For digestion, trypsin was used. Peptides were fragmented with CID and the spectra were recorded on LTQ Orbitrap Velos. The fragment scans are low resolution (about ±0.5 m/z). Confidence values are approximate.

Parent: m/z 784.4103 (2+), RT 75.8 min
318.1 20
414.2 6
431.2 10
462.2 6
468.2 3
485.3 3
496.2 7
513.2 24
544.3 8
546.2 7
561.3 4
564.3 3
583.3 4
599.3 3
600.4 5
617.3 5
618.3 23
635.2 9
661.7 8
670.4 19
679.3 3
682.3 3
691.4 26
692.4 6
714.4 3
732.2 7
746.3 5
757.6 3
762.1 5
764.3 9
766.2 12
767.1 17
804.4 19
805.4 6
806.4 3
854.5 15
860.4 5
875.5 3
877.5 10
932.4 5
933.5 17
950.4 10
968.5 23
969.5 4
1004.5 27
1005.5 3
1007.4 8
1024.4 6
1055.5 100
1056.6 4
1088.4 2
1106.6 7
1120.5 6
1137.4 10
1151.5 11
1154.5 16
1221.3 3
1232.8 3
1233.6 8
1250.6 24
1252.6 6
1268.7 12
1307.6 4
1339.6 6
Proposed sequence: DIANVSNYFLIGGGK (99%)
Modified residues: none
Calculated mass: 1566.8042 Da
Mass error: +1.2 ppm
Intensity explained: 58%
Backbone bonds with an ion: 11 of 14
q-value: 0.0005
Observed mass: 1566.806 Da
Order not fixed by the main ion series: D1-I2, G13-K15
Annotation: 318.1 = y4; 431.2 = y5; 485.3 = a5; 496.2 = b5-NH3; 513.2 = b5; 544.3 = y6; 583.3 = b6-NH3; 600.4 = b6; 670.4 = y13 2+; 691.4 = y7; 692.4 = y7 iso1; 714.4 = b7; 854.5 = y8; 860.4 = b8-NH3; 877.5 = b8; 968.5 = y9; 969.5 = y9 iso1; 1007.4 = b9-NH3; 1024.4 = b9; 1055.5 = y10; 1056.6 = y10 iso1; 1120.5 = b10-NH3; 1154.5 = y11; 1233.6 = b11-NH3; 1250.6 = b11; 1268.7 = y12; 1307.6 = b12; 1339.6 = y13